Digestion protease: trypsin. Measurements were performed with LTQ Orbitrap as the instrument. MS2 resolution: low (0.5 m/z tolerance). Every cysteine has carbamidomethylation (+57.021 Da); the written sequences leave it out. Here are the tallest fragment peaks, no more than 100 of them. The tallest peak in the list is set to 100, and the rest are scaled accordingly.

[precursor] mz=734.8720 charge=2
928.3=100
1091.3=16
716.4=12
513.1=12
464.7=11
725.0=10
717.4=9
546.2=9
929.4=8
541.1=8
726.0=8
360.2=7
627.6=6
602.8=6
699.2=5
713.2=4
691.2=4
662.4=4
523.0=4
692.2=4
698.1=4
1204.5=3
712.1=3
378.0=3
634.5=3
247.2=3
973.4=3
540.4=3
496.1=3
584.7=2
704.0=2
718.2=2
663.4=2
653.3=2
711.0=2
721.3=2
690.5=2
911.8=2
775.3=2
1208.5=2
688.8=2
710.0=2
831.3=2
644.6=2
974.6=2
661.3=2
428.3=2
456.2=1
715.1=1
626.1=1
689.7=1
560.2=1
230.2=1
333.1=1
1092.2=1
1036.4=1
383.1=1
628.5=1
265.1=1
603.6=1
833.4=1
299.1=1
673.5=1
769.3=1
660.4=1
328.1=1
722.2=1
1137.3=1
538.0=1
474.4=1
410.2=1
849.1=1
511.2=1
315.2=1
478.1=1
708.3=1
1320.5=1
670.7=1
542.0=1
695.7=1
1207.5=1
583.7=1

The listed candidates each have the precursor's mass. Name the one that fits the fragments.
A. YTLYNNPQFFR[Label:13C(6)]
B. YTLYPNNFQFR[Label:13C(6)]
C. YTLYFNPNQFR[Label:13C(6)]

Option B: YTLYPNNFQFR[Label:13C(6)]. Looking at matched b and y ions, we get 13 for A, 15 for B and 13 for C.

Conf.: confident
Peak labels: 928.3 = y7, 1091.3 = y8, 513.1 = a4, 464.7 = y7(2+), 546.2 = y8(2+), 929.4 = y7 isotope, 541.1 = b4, 360.2 = b3-18, 602.8 = y9(2+), 699.2 = y5-18, 523.0 = b4-18, 1204.5 = y9, 378.0 = b3, 653.3 = y10(2+), 1092.2 = y8 isotope, 542.0 = b4 isotope